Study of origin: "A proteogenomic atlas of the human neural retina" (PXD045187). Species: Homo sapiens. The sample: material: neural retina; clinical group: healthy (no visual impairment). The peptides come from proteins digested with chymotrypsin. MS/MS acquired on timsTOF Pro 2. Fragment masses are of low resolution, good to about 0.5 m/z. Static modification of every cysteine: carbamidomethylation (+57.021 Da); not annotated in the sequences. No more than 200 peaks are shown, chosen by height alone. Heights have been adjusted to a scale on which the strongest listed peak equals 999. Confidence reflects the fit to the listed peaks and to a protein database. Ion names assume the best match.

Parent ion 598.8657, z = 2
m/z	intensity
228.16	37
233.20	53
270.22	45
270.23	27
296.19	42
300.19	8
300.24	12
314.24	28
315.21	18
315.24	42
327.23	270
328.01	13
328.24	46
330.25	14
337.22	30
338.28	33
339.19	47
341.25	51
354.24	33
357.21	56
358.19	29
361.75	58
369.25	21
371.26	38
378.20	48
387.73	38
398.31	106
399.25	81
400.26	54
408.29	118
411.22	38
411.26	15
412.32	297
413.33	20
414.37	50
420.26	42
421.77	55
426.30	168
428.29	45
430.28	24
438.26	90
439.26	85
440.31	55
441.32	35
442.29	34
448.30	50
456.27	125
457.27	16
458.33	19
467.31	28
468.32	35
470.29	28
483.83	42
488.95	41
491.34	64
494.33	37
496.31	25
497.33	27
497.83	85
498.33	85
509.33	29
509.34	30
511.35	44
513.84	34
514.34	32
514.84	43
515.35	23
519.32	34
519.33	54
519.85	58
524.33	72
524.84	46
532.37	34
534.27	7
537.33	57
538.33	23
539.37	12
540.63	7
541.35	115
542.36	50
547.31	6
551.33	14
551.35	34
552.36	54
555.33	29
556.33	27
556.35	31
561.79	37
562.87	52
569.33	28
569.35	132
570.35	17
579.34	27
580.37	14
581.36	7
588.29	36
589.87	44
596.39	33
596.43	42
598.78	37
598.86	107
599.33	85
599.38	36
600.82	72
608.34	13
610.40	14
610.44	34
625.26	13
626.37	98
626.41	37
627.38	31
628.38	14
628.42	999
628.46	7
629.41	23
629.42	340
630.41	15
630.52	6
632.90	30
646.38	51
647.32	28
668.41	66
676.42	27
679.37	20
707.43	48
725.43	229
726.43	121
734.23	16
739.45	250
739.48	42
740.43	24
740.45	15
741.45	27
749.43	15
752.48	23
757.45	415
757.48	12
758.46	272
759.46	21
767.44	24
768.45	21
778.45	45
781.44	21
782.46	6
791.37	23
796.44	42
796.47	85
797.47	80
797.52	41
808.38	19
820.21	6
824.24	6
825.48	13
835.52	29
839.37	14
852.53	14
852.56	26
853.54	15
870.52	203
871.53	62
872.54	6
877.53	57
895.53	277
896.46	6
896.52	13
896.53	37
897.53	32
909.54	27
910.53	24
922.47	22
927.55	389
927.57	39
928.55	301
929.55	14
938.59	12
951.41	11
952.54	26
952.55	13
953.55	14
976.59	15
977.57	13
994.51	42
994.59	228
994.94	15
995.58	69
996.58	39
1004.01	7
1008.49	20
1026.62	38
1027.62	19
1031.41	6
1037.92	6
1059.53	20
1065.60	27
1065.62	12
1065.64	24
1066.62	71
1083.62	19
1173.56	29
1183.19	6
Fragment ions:
- 270.22: b3
- 327.23: b4
- 412.32: a5 or y4-H2O
- 430.28: y4
- 497.83: b10^2
- 541.35: a6
- 551.35: b6-H2O
- 569.35: b6
- 570.35: b6 iso1
- 610.44: y6-H2O
- 628.42: y6
- 739.45: y7-H2O or a8
- 757.45: y7
- 767.44: b8
- 852.56: y8-H2O
- 870.52: y8
- 871.53: y8 iso1
- 877.53: b9-H2O
- 895.53: b9
- 896.46: b9 iso1
- 909.54: y9-H2O
- 927.55: y9
- 994.59: b10
- 1026.62: y10
- 1027.62: y10 iso1
- 1065.60: b11
Best candidate: GLVGLEPTKVAL
P(correct): 0.99
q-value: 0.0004
Species: Homo sapiens
Observed mass: 1195.717 Da
Stretches of unproven order: G1-L2, P7-T8